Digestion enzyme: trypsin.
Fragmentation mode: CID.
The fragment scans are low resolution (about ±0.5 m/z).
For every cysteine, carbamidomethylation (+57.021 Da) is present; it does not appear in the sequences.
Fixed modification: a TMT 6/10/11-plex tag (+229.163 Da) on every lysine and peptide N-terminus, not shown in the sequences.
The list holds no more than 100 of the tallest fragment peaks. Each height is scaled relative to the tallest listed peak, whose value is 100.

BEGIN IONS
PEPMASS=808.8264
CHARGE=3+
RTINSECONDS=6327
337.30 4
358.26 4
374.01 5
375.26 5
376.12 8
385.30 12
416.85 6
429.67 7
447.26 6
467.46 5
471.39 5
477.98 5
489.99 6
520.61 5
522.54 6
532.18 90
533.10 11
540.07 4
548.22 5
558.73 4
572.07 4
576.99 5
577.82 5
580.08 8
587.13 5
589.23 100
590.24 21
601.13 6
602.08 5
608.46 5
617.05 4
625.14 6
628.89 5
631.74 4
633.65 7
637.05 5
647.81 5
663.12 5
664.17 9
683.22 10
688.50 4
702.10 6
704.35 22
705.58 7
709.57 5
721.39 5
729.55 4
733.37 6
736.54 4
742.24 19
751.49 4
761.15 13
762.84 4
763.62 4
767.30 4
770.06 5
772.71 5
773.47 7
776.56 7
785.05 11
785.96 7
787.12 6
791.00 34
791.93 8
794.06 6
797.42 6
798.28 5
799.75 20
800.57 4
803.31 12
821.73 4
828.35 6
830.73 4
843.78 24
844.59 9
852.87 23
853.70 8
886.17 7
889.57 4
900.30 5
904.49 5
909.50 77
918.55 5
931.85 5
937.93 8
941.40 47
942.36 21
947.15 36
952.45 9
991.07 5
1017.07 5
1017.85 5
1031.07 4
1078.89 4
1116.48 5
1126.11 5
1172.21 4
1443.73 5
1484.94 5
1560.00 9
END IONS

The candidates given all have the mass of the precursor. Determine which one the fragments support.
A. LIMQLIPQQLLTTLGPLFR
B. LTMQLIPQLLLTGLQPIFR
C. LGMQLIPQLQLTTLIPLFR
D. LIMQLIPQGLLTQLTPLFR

Choose A, LIMQLIPQQLLTTLGPLFR. Count the b and y ions that match: 10 for A, 6 for B, 5 for C and 8 for D.

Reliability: 99%
Marked peaks: 532.18: y4; 533.10: y4 iso1; 587.13: b3; 589.23: y5; 590.24: y5 iso1; 704.35: b10 2+; 742.24: y13 2+; 761.15: b11 2+; 803.31: y7; 828.35: b5; 852.87: b13-H2O 2+; 904.49: y8; 909.50: b14-H2O 2+; 937.93: b15-H2O 2+; 941.40: b6; 942.36: b6 iso1; 947.15: b15 2+